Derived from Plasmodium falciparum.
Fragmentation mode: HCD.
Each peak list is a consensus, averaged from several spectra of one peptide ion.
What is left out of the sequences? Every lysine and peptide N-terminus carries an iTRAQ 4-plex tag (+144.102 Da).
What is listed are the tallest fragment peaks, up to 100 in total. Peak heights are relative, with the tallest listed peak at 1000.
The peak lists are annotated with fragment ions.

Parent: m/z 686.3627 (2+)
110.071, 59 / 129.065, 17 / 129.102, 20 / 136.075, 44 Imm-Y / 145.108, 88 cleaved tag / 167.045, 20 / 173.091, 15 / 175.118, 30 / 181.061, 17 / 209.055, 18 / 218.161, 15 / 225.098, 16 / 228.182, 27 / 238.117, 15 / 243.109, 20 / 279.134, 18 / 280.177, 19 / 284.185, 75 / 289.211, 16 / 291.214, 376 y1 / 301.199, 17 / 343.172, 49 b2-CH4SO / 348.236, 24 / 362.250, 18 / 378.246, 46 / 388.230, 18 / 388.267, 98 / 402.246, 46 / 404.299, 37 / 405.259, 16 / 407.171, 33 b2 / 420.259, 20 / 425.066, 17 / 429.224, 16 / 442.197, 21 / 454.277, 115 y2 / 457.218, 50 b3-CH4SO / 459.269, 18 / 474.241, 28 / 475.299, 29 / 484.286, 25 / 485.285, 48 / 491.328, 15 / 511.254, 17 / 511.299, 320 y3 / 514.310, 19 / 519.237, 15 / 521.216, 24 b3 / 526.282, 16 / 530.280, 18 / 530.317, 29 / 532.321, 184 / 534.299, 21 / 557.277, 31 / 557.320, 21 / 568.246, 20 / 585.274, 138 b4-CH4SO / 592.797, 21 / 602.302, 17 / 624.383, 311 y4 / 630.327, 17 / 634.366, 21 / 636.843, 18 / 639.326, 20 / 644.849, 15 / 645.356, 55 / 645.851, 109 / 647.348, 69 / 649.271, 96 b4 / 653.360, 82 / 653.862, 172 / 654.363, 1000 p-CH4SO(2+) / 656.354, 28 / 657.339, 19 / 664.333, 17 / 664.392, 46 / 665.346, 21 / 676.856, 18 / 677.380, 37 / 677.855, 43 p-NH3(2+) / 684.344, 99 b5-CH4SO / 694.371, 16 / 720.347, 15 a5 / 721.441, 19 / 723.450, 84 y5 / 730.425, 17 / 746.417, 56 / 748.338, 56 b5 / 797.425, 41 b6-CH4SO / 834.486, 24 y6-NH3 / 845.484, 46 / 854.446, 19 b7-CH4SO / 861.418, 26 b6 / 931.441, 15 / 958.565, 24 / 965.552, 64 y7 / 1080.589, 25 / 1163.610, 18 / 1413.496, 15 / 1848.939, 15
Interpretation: M[Oxidation]DNQVLGYK
Posterior probability: 0.99
Modified residues: oxidation on M1; Chemical formula: C54[13C]6H98N14[15N]2O18S; Calculated mass: 1370.7108 Da; Matched intensity: 56%